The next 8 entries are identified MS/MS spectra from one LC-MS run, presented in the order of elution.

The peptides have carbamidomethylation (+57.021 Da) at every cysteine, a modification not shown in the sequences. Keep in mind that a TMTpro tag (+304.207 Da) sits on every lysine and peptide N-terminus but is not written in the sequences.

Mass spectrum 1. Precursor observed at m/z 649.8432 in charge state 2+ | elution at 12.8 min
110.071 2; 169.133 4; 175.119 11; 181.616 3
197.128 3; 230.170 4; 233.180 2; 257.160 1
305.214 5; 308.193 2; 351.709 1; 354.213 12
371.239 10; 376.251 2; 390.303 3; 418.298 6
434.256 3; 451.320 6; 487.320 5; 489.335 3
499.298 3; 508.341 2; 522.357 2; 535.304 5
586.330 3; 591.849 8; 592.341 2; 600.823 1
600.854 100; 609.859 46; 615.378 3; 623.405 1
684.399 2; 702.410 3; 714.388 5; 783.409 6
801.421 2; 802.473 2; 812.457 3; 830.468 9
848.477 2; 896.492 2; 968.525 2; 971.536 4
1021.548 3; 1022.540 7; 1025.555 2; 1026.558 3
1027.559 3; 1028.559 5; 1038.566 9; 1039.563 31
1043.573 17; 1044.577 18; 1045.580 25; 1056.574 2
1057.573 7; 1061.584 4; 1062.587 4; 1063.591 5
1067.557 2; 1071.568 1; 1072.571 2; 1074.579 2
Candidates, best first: {"IS[Phospho]QSQPVR": "near certain"}
Error: +0.2 ppm
From protein: E3 ubiquitin-protein ligase UBR5 (UBR5, O95071)
Protein's organism: Homo sapiens
Annotation: 175.119 [y1] | 257.160 [y2-NH3] | 305.214 [cleaved tag] | 354.213 [y3-NH3] | 371.239 [y3] | 390.303 [a1] | 418.298 [b1] | 487.320 [b2-H3PO4] | 499.298 [y4] | 586.330 [y5] | 600.854 [p-H3PO4++] | 615.378 [b3-H3PO4] | 702.410 [b4-H3PO4] | 714.388 [y6] | 783.409 [y7-H3PO4] | 830.468 [b5-H3PO4]

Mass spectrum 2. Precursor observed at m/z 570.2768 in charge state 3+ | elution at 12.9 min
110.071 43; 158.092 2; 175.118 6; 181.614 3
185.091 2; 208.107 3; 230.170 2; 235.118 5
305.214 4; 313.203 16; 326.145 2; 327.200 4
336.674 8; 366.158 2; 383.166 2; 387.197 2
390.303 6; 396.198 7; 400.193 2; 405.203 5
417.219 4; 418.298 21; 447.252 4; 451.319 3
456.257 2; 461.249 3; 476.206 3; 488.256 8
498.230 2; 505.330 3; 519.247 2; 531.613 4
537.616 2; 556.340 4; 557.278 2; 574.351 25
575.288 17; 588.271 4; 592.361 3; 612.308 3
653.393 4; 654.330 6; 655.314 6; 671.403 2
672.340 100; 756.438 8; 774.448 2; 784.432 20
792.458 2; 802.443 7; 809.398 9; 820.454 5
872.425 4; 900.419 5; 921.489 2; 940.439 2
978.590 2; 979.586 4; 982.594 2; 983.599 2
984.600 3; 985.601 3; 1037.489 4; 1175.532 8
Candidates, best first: {"ISS[Phospho]PMHPSAGGQR": "near certain"}
Error: -0.2 ppm
From protein: Transcription elongation factor SPT5 (SUPT5H, O00267)
Protein's organism: Homo sapiens
Annotation: 110.071 [imm(H)] | 158.092 [y1-NH3] | 175.118 [y1] | 185.091 [internal-PS] | 235.118 [internal-HP] | 305.214 [cleaved tag] | 336.674 [y7++] | 366.158 [internal-PMH] | 390.303 [a1] | 396.198 [y8-H2O++] | 400.193 [y4-NH3] | 405.203 [y8++] | 417.219 [y4] | 418.298 [b1] | 488.256 [y5] | 498.230 [internal-PSAGGQ] | 505.330 [b2] | 519.247 [b6++] | 537.616 [p-H3PO4+++] | 557.278 [y6-H2O] | 574.351 [b3-H3PO4] | 575.288 [y6] | 655.314 [y7-NH3] | 671.403 [b4-H3PO4] | 802.443 [b5-H3PO4] | 809.398 [y8] | 872.425 [a5] | 900.419 [b5] | 940.439 [y9]

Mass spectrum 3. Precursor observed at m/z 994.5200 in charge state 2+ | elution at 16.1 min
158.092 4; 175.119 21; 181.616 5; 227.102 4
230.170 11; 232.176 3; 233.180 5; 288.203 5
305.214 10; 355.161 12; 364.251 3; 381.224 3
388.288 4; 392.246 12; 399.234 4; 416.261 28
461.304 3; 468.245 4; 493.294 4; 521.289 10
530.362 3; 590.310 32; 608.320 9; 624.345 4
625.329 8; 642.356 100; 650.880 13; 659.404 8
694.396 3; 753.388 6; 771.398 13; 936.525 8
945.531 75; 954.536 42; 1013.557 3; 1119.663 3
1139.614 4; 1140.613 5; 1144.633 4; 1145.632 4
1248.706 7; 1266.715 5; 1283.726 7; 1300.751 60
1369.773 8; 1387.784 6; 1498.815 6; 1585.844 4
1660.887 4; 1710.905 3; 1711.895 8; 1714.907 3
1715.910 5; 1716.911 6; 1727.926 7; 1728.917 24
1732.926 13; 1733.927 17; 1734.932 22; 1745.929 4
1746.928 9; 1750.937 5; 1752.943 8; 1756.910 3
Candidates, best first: {"SES[Phospho]PKEPEQLR": "near certain"}
Error: -0.9 ppm
Annotation: 158.092 [y1-NH3] | 175.119 [y1] | 227.102 [internal-EP] | 288.203 [y2] | 305.214 [cleaved tag] | 355.161 [internal-PEQ] | 364.251 [a1] | 392.246 [b1] | 399.234 [y3-NH3] | 416.261 [y3] | 468.245 [internal-PEQL] | 493.294 [a2] | 521.289 [b2] | 530.362 [internal-PK] | 590.310 [b3-H3PO4] | 624.345 [y5-H2O] | 625.329 [y5-NH3] | 642.356 [y5] | 650.880 [y8++] | 659.404 [internal-PKE] | 753.388 [y6-H2O] | 771.398 [y6] | 945.531 [p-H3PO4++] | 1013.557 [internal-PKEPEQ] | 1119.663 [b5-H3PO4] | 1248.706 [b6-H3PO4] | 1283.726 [y8-NH3] | 1300.751 [y8] | 1369.773 [y9-H3PO4] | 1498.815 [y10-H3PO4]

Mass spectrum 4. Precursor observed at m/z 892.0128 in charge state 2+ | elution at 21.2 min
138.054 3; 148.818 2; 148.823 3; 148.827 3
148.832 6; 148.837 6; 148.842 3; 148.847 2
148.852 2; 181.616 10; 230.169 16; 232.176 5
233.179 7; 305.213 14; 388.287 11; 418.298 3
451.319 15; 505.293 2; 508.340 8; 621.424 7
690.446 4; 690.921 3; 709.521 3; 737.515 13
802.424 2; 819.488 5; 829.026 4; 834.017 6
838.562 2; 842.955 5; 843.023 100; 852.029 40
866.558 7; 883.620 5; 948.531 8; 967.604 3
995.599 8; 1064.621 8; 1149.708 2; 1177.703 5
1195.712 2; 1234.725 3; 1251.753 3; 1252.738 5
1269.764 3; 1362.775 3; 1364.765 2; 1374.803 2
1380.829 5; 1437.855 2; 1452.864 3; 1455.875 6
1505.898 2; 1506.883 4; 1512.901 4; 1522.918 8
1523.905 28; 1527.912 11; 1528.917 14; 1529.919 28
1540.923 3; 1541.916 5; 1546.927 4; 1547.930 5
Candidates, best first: {"KEES[Phospho]LGK": "near certain"}
Error: +0.0 ppm
From protein: Golgin subfamily A member 1 (GOLGA1, Q92805)
Protein's organism: Homo sapiens
Annotation: 305.213 [cleaved tag] | 451.319 [y1] | 508.340 [y2] | 621.424 [y3] | 690.446 [y4-H3PO4] | 709.521 [a1] | 737.515 [b1] | 819.488 [y5-H3PO4] | 838.562 [a2] | 843.023 [p-H3PO4++] | 866.558 [b2] | 948.531 [y6-H3PO4] | 967.604 [a3] | 995.599 [b3] | 1064.621 [b4-H3PO4] | 1177.703 [b5-H3PO4] | 1234.725 [b6-H3PO4]

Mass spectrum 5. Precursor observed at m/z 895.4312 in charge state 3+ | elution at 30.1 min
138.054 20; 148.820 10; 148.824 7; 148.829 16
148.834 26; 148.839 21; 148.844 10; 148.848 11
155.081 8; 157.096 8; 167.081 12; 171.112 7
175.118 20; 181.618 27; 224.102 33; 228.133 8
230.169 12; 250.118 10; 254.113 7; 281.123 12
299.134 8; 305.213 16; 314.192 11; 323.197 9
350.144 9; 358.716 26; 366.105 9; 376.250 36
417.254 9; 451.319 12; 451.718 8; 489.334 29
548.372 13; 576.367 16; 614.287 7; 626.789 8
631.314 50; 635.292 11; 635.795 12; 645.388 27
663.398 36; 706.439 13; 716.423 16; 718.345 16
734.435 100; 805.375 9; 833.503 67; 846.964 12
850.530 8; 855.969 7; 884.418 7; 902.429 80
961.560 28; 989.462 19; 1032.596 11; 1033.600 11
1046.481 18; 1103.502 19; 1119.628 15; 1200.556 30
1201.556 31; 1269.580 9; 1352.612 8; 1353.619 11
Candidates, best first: {"ALSSAVQASPTS[Phospho]PGGSPSSPSSGQR": "very likely"}
Error: -2.1 ppm
From protein: Histone-lysine N-methyltransferase 2A (KMT2A, Q03164)
Protein's organism: Homo sapiens
Annotation: 155.081 [internal-PG] | 171.112 [internal-AV] | 175.118 [y1] | 228.133 [internal-VQ] | 299.134 [internal-PGGS] | 305.213 [cleaved tag] | 366.105 [internal-PTS[Phospho]] | 376.250 [b1] | 451.718 [y9++] | 489.334 [b2] | 548.372 [a3] | 576.367 [b3] | 614.287 [y6-NH3] | 631.314 [y6] | 635.292 [y14-H3PO4++] | 635.795 [y14-H3PO4++ isotope] | 645.388 [b4-H2O] | 663.398 [b4] | 706.439 [a5] | 716.423 [b5-H2O] | 718.345 [y7] | 734.435 [b5] | 805.375 [y8] | 833.503 [b6] | 884.418 [y9-H2O] | 902.429 [y9] | 961.560 [b7] | 989.462 [y10] | 1032.596 [b8] | 1033.600 [b8 isotope] | 1046.481 [y11] | 1103.502 [y12] | 1119.628 [b9] | 1200.556 [y13] | 1201.556 [y13 isotope] | 1269.580 [y14-H3PO4]

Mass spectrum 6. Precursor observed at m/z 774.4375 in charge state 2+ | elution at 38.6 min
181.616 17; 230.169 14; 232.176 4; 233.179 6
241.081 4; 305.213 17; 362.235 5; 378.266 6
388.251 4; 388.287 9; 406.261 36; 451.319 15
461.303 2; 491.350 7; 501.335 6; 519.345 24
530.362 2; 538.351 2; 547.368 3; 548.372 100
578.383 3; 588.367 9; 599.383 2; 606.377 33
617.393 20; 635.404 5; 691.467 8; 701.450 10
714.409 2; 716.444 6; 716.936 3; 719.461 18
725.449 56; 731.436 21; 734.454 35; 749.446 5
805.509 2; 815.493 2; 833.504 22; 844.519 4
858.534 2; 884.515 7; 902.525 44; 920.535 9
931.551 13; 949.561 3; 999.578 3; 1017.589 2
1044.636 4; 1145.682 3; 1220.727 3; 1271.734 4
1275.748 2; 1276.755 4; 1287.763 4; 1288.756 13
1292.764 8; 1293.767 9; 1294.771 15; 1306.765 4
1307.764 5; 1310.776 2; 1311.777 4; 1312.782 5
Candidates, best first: {"TISINS[Phospho]PK": "near certain"}
Error: -0.8 ppm
From protein: PHD and RING finger domain-containing protein 1 (PHRF1, Q9P1Y6)
Protein's organism: Homo sapiens
Annotation: 305.213 [cleaved tag] | 378.266 [a1] | 406.261 [b1] | 451.319 [y1] | 491.350 [a2] | 501.335 [b2-H2O] | 519.345 [b2] | 530.362 [y2-H2O] | 548.372 [y2] | 578.383 [a3] | 588.367 [b3-H2O] | 606.377 [b3] | 617.393 [y3-H3PO4] | 691.467 [a4] | 701.450 [b4-H2O] | 719.461 [b4] | 725.449 [p-H3PO4++] | 731.436 [y4-H3PO4] | 805.509 [a5] | 815.493 [b5-H2O] | 833.504 [b5] | 844.519 [y5-H3PO4] | 902.525 [b6-H3PO4] | 931.551 [y6-H3PO4] | 999.578 [b7-H3PO4] | 1044.636 [y7-H3PO4]

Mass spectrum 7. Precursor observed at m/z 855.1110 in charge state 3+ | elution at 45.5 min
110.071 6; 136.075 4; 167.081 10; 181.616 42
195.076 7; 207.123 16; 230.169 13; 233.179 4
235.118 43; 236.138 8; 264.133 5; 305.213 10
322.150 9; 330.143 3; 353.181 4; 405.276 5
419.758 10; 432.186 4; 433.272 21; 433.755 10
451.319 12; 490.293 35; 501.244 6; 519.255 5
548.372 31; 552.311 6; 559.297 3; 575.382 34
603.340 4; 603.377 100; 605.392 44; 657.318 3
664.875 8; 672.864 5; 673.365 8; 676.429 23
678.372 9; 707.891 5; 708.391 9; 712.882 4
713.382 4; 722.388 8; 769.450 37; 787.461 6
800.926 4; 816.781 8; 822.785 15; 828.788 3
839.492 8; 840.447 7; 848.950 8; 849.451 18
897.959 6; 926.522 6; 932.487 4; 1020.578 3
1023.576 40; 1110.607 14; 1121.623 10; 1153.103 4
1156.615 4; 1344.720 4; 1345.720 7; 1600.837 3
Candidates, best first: {"QGLPS[Phospho]PPGTPHSPSYAGPK": "near certain"}
Error: -0.7 ppm
From protein: Palmitoyltransferase ZDHHC8 (ZDHHC8, Q9ULC8)
Protein's organism: Homo sapiens
Annotation: 110.071 [imm(H)] | 136.075 [imm(Y)] | 207.123 [internal-PH-CO] | 235.118 [internal-PH] | 305.213 [cleaved tag] | 322.150 [internal-PHS] | 353.181 [internal-PPGT] | 405.276 [a1] | 433.272 [b1] | 451.319 [y1] | 490.293 [b2] | 548.372 [y2] | 575.382 [a3] | 603.377 [b3] | 605.392 [y3] | 672.864 [y10++] | 673.365 [y10++ isotope] | 676.429 [y4] | 678.372 [b11-H3PO4++] | 769.450 [b5-H3PO4] | 839.492 [y5] | 848.950 [y14++] | 926.522 [y6] | 1020.578 [b8-H3PO4] | 1023.576 [y7] | 1110.607 [y8] | 1121.623 [b9-H3PO4] | 1344.720 [y10]

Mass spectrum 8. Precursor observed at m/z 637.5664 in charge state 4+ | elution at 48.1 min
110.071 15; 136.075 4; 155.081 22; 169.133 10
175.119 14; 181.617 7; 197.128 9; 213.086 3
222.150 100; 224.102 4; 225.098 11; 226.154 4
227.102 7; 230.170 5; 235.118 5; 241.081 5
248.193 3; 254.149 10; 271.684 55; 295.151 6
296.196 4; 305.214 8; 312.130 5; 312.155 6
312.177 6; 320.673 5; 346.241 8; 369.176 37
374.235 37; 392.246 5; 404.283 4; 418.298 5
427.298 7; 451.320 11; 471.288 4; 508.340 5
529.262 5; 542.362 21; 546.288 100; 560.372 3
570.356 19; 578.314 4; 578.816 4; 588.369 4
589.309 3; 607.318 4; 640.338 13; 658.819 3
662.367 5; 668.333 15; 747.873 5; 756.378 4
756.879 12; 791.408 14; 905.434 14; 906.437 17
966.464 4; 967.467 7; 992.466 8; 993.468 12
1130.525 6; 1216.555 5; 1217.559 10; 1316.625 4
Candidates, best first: {"S[Phospho]PVPGVDPVVSHSPFDPHHR": "very likely"}
Error: -1.1 ppm
From protein: Nuclear receptor corepressor 1 (NCOR1, O75376)
Protein's organism: Homo sapiens
Annotation: 110.071 [imm(H)] | 175.119 [y1] | 254.149 [internal-VPG] | 295.151 [y2-NH3] | 296.196 [internal-PVV] | 305.214 [cleaved tag] | 312.130 [internal-SHS] | 312.155 [internal-VDP] | 312.177 [y2] | 369.176 [internal-PGVD] | 471.288 [b2-H3PO4] | 529.262 [y4-NH3] | 546.288 [y4] | 570.356 [b3-H3PO4] | 607.318 [internal-PVVSHS] | 640.338 [a3] | 668.333 [b3] | 756.378 [y13++] | 905.434 [y7] | 992.466 [y8] | 1216.555 [y10]

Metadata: Material from Homo sapiens was analysed. Peptides were generated by digestion with trypsin. Run on Orbitrap Eclipse, fragmented with HCD.